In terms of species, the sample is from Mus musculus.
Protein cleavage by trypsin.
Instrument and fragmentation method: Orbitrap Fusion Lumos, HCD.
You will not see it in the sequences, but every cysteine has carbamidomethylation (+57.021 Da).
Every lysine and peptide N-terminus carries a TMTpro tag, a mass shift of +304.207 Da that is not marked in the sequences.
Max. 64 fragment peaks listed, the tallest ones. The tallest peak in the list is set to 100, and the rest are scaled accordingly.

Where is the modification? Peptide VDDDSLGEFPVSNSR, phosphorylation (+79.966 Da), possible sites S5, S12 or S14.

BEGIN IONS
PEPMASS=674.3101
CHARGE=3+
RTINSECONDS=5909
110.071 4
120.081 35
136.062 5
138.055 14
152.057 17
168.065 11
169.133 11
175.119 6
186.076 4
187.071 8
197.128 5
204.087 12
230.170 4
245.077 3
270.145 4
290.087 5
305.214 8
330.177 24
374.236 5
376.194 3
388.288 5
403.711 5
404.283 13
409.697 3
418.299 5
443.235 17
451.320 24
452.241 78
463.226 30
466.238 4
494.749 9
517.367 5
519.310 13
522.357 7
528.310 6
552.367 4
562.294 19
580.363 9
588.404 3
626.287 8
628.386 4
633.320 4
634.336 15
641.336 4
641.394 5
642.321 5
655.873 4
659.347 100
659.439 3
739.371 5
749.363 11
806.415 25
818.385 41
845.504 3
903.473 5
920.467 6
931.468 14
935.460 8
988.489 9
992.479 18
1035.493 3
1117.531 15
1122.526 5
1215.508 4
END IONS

S5 accounts for y4 at 463.226, y6 at 659.347 and y7 at 806.415, which S12 cannot do. Modification at S5 explains y4 at 463.226, y6 at 659.347 and y7 at 806.415; modification at S14 does not. The modification is placed on S5, which gives VDDDS[Phospho]LGEFPVSNSR.

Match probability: 0.99
What each peak is:
- 175.119: y1
- 376.194: y3
- 463.226: y4
- 562.294: y5
- 659.347: y6
- 330.177: y6++
- 806.415: y7
- 403.711: y7++
- 935.460: y8
- 992.479: y9
- 404.283: b1
- 519.310: b2
- 634.336: b3
- 749.363: b4
- 1215.508: b8
- 641.336: y6-H2O
- 642.321: y6-NH3
- 818.385: b5-H3PO4
- 931.468: b6-H3PO4
- 988.489: b7-H3PO4
- 1117.531: b8-H3PO4
- 169.133: internal-PV-CO
- 187.071: internal-GE
- 197.128: internal-PV
- 120.081: F immonium
- 305.214: cleaved tag